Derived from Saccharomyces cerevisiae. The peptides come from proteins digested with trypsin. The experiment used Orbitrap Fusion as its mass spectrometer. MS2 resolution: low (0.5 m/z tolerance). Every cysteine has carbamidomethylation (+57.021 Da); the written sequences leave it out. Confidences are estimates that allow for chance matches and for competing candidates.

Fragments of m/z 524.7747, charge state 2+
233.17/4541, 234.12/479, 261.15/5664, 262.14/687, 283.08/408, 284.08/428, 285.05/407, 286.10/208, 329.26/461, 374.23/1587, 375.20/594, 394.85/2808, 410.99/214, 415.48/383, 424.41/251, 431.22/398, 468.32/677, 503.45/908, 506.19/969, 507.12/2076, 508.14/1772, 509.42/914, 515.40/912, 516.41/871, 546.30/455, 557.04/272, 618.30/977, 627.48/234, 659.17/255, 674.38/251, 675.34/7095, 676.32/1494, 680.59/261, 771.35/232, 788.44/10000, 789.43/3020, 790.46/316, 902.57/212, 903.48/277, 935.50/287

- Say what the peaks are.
  y(3) +NNK: 375.20
y(4) +Q: 503.45
y(5) +D: 618.30
y(6) +G: 675.34
y(7) +I: 788.44
y(7)++: 394.85
y(8) +F: 935.50
y(8)++: 468.32
b(3) +LFI: 374.23
b(4) +G: 431.22
b(5) +D: 546.30
b(6) +Q: 674.38
b(8) +NN: 902.57
a(2): 233.17
y(2) or b(2): 261.15
y(6) isotope: 676.32
y(7) isotope: 789.43

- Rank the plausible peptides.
  LFIGDQNNK (0.99)